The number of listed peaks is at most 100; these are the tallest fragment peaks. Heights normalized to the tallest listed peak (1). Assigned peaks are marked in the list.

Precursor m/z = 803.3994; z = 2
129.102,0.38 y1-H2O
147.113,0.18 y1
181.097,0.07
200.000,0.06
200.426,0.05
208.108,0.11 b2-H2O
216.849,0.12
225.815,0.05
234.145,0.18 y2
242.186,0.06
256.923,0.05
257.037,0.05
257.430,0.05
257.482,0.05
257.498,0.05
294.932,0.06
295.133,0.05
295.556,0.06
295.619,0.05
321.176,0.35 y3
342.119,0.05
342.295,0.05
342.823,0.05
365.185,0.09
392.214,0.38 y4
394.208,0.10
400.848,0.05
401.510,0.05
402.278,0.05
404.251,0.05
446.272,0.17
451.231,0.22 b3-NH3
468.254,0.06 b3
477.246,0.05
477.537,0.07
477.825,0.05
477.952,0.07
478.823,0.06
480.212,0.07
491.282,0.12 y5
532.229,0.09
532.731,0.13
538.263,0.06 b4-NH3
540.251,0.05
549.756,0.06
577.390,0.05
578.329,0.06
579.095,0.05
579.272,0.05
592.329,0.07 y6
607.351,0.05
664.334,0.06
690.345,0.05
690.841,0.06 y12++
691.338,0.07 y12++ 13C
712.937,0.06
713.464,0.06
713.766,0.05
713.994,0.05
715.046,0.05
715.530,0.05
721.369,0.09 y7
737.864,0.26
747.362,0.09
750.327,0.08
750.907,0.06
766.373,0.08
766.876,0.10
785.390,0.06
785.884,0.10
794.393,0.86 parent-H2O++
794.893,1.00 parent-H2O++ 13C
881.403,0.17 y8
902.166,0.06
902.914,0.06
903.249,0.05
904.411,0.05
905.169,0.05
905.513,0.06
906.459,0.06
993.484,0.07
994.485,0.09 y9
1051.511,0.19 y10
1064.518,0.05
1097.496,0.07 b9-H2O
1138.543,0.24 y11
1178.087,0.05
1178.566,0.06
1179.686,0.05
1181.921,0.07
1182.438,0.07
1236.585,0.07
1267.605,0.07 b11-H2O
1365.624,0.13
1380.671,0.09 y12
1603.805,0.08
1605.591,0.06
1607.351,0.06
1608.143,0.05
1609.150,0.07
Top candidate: QPK[+114.0429]SGLC[+57.0215]ETVASSK
Est. probability: 99%
Next best: none in contention
Modifications: a diglycine remnant of ubiquitin on K3 and carbamidomethylation on C7 | Intensity explained: 50% | Bonds covered: 12 of 13 | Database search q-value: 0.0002 | Protein match: Uncharacterized protein (A0A0F7SML0) | Protein positions: 311-324 | Protein's organism: Phaffia rhodozyma

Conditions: Organism: Phaffia rhodozyma. Sample conditions: strain: CBS 6938; genotype: wild type; material: cells; time: 12 h culture; extract: K-ε-GG ubiquitin remnant peptide enrichment. The protease here was trypsin. Mass spectrometer: Q Exactive HF-X. Fragmentation method: HCD.